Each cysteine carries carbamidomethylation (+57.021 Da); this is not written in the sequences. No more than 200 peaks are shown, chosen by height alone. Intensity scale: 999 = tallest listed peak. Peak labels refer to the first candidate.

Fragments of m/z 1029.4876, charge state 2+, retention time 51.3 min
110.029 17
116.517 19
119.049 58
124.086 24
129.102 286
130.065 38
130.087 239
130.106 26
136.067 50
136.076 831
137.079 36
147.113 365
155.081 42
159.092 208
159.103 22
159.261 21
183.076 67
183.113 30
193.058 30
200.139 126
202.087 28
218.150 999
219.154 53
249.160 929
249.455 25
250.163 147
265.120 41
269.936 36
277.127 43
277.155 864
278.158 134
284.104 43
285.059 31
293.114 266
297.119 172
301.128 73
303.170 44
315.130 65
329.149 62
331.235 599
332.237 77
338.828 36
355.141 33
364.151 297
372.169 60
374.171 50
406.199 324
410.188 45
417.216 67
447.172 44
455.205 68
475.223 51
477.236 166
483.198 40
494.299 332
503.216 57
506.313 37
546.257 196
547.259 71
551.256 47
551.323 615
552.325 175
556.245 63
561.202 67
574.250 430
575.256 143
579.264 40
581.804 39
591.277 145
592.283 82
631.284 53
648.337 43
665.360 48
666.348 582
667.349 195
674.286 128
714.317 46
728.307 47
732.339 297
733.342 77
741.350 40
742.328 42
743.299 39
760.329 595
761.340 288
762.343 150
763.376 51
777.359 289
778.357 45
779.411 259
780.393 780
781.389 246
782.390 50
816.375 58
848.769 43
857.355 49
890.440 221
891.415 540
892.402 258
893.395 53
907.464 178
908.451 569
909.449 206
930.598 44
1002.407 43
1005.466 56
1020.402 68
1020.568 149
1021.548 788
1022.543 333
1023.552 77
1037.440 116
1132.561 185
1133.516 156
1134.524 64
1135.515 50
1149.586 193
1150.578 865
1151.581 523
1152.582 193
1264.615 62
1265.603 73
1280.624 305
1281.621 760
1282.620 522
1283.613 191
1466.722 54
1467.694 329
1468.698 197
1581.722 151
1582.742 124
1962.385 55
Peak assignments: 147.113 -> y1, 218.150 -> y2, 331.235 -> y3, 494.299 -> y4, 551.323 -> y5, 666.348 -> y6, 780.393 -> y7, 908.451 -> y8, 1021.548 -> y9, 1150.578 -> y10, 1281.621 -> y11, 1467.694 -> y12, 1581.722 -> y13, 891.415 -> y15 2+, 277.155 -> b2, 406.199 -> b3, 477.236 -> b4, 591.277 -> b5, 777.359 -> b6, 1037.440 -> b8, 129.102 -> y1-H2O, 130.087 -> y1-NH3, 200.139 -> y2-H2O, 1132.561 -> y10-H2O, 574.250 -> b5-NH3, 760.329 -> b6-NH3, 249.160 -> a2, 265.120 -> int(YE-CO), 293.114 -> int(YE), 297.119 -> int(EAN-H2O), 301.128 -> int(NW), 315.130 -> int(EAN), 364.151 -> int(YEA), 372.169 -> int(ANW), 447.172 -> int(WME), 136.076 -> Y immonium, 159.092 -> W immonium, 130.106 -> y1-H2O isotope, 137.079 -> Y immonium isotope, 219.154 -> y2 isotope, 250.163 -> a2 isotope, 278.158 -> b2 isotope, 332.237 -> y3 isotope, 552.325 -> y5 isotope, 575.256 -> b5-NH3 isotope, 592.283 -> b5 isotope, 667.349 -> y6 isotope, 778.357 -> b6 isotope, 909.449 -> y8 isotope, 1022.543 -> y9 isotope, 1023.552 -> y9 2nd isotope, 1151.581 -> y10 isotope, 1152.582 -> y10 2nd isotope, 1282.620 -> y11 isotope, 1283.613 -> y11 2nd isotope, 1468.698 -> y12 isotope
Candidates, best first: {"LYEANWMELQNN[Deamidated]GYIAK": 0.95}
Modified residues: deamidation on N12
Theoretical neutral mass: 2056.9564 Da
Cleavages seen: 15 of 16
Protein: General transcription and DNA repair factor IIH helicase/translocase subunit XPB (ERCC3, P19447)
Position in protein: 488-504
Neutral mass: 2056.961 Da

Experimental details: Species sampled: Homo sapiens. Protease used: trypsin. Method used for fragmentation: HCD.